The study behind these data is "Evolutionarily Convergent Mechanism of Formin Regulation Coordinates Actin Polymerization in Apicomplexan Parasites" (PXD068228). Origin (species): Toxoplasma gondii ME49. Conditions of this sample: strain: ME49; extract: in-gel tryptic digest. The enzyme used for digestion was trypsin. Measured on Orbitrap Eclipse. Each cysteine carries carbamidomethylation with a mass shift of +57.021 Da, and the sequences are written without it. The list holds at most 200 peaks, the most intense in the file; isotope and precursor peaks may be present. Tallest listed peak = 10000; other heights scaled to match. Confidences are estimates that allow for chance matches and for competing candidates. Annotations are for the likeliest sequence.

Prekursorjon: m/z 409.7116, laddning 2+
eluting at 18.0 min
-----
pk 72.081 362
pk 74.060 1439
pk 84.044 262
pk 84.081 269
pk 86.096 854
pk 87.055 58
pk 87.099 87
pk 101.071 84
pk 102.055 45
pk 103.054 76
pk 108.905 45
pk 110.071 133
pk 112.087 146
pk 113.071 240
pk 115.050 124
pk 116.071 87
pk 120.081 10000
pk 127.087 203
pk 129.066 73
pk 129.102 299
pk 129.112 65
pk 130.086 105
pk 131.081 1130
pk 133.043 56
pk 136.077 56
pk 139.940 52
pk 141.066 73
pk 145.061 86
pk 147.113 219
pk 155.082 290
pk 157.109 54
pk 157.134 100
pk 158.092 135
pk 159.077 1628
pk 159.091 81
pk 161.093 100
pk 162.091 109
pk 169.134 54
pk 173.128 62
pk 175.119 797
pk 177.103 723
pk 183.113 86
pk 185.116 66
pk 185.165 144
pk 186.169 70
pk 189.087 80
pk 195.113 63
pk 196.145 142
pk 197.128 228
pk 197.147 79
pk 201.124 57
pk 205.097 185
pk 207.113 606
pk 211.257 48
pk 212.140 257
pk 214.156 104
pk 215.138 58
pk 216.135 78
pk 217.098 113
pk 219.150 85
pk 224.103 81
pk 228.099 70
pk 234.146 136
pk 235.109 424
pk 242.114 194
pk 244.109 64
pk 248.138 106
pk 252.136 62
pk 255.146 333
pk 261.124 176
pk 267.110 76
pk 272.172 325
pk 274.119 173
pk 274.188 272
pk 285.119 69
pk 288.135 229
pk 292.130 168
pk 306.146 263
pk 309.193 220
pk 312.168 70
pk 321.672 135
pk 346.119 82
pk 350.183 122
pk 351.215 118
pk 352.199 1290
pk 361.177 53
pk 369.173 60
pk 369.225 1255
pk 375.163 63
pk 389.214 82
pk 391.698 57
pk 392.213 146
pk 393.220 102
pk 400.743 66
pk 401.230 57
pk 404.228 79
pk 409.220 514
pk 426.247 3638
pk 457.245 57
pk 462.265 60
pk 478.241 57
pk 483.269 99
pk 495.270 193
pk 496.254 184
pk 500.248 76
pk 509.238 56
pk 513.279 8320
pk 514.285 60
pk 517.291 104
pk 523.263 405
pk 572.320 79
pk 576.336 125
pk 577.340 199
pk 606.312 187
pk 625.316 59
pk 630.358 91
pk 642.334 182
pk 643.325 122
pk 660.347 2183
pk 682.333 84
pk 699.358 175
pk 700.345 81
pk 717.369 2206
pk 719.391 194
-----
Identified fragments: a1 = 74.060, immonium R-NH3 = 112.087, immonium F = 120.081, int. GP-CO = 127.087, immonium R = 129.112, a2 = 131.081, b2-H2O = 141.066, int. SG = 145.061, int. GP = 155.082, y1-H2O = 157.109, y1-NH3 = 158.092, b2 = 159.077, y1 = 175.119, int. GF-CO = 177.103, int. PP = 195.113, int. GF = 205.097, int. FS-CO = 207.113, int. FS-H2O = 217.098, int. SGP-H2O = 224.103, int. FS = 235.109, int. SGP = 242.114, y5-H2O++ = 248.138, int. GPP = 252.136, y2-NH3 = 255.146, y2 = 272.172, int. GFS-H2O = 274.119, b3-H2O = 288.135, int. GFS = 292.130, b3 = 306.146, y6-H2O++ = 321.672, y7-H2O++ = 350.183, y3-H2O = 351.215, y3-NH3 = 352.199, y3 = 369.225, b4-H2O = 375.163, y4 = 426.247, y5-H2O = 495.270, y5-NH3 = 496.254, y5 = 513.279, y5 isotope = 514.285, y6-H2O = 642.334, y6-NH3 = 643.325, y6 = 660.347, y7-H2O = 699.358, y7-NH3 = 700.345, y7 = 717.369
Sequences that fit:
* TGFSGPPR, 0.99
Mass error: +0.5 ppm | Matched intensity: 80% | Bond coverage: 7 of 7 | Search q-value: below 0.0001 | Source protein: Uncharacterized protein (TGME49_263320, A0A125YZ15) | Position in protein: 90-97 | Neutral mass: 817.409 Da | Order taken from the database: none